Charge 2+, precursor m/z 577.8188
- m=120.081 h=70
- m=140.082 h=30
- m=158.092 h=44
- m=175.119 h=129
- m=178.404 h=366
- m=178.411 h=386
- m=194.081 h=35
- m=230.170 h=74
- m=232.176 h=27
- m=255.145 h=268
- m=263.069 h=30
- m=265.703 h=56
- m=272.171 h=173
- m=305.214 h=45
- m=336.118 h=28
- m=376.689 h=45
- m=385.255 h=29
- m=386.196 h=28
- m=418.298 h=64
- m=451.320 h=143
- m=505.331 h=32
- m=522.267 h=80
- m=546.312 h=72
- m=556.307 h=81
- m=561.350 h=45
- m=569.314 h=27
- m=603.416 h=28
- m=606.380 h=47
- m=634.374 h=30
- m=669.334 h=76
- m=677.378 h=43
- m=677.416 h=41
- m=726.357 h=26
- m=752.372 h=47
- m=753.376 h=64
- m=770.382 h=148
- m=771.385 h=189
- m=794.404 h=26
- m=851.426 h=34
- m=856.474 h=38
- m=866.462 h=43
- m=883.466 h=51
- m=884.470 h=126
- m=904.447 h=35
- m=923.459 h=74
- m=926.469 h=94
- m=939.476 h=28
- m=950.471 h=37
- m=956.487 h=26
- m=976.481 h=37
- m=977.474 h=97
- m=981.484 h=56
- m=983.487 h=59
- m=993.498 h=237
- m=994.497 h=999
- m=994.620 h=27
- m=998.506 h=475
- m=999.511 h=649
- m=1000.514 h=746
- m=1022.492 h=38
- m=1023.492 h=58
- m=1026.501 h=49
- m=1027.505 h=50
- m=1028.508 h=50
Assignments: 120.081 is F immonium, 158.092 is y1-NH3, 175.119 is y1, 255.145 is y2-NH3, 272.171 is y2, 305.214 is tag ion, 385.255 is y3, 522.267 is b2, 669.334 is b3, 752.372 is b4-H2O, 770.382 is b4, 883.466 is b5
Proposed sequence: (+304.21)-GC(+57.02)FTLPR
Confidence: 0.99
PTMs: a TMTpro tag on the N-terminus and carbamidomethylation on C2 | Calculated monoisotopic mass: 1153.6239 Da | Precursor error: -0.7 ppm | Cleavages seen: 5 of 6 | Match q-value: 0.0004 | From protein: Segment polarity protein dishevelled homolog DVL-3 (DVL3, Q92997) | Location: 343-349 | Protein's organism: Homo sapiens | Neutral mass: 1153.623 Da | Order not fixed by the main ion series: G1-C2

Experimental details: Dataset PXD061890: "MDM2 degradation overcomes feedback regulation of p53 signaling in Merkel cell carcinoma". Sample: Homo sapiens. The protein sample was treated with trypsin for digestion. The instrument was Orbitrap Fusion Lumos, and the fragmentation method was HCD.